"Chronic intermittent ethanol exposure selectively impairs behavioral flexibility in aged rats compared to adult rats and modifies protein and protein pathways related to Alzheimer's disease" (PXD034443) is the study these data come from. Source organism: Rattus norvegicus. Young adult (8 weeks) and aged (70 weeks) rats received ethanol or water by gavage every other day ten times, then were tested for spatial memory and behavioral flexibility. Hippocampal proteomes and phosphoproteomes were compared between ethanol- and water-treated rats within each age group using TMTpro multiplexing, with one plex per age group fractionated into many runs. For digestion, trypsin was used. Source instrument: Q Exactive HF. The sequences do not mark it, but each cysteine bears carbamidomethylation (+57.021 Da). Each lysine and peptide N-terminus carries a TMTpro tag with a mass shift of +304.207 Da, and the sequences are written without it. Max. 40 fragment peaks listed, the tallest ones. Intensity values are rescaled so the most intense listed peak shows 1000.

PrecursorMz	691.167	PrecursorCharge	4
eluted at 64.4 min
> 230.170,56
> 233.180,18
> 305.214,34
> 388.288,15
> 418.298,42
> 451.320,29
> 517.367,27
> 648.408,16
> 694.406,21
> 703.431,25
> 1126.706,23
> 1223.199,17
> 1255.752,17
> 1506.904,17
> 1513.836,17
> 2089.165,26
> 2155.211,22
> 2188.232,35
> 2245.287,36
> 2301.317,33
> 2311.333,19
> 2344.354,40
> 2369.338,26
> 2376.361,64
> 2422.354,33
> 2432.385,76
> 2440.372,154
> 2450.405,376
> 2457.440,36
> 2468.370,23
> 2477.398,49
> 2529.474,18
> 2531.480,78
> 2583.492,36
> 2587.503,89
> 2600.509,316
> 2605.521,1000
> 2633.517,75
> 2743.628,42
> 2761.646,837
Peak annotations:
y_1 +K	451.320
y_3 +NE	694.406
y_4 +K	1126.706
y_5 +E	1255.752
y_7 +EE	1513.836
y_11	2245.287
y_12 +V	2344.354
b_1 +L	418.298
b_2 +V	517.367
b_4 +GE	703.431
b_8	1506.904
b_12	2311.333
p	2761.646
intact tag	305.214
Sequence: LVGEIKEEEKNEK
Estimated confidence: fairly high, 90%
Modifications: only the fixed ones; Molecular formula: C98[13C]28H213N21[15N]8O37; Bond coverage: 8 of 12; From protein: Protein SGT1 homolog (Sugt1, B0BN85); Location: 261-273; Observed mass: 2760.639 Da; Residues the ladder does not order: G3-E4, I5-K6, N11-E12